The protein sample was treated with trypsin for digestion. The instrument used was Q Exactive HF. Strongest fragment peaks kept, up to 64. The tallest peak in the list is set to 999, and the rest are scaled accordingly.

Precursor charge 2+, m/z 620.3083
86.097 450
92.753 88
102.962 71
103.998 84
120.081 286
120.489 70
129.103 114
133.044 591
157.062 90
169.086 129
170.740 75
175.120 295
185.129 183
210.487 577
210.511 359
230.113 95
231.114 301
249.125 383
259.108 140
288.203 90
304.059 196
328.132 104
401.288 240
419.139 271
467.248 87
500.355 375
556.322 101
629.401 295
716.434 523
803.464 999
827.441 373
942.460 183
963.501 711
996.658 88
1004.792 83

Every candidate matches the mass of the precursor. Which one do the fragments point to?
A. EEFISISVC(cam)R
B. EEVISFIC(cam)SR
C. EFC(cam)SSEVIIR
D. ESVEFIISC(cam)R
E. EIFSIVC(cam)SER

Answer C: EFC(cam)SSEVIIR. Series b and y, matched ions: 1 for A, 1 for B, 8 for C, 1 for D and 1 for E.

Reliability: 99%
Ions assigned:
L/I immonium	86.097
F immonium	120.081
C(cam) immonium	133.044
y1	175.120
a2	249.125
b2-H2O	259.108
y2	288.203
y3	401.288
b3-H2O	419.139
y4	500.355
y5	629.401
y6	716.434
y7	803.464
y8	963.501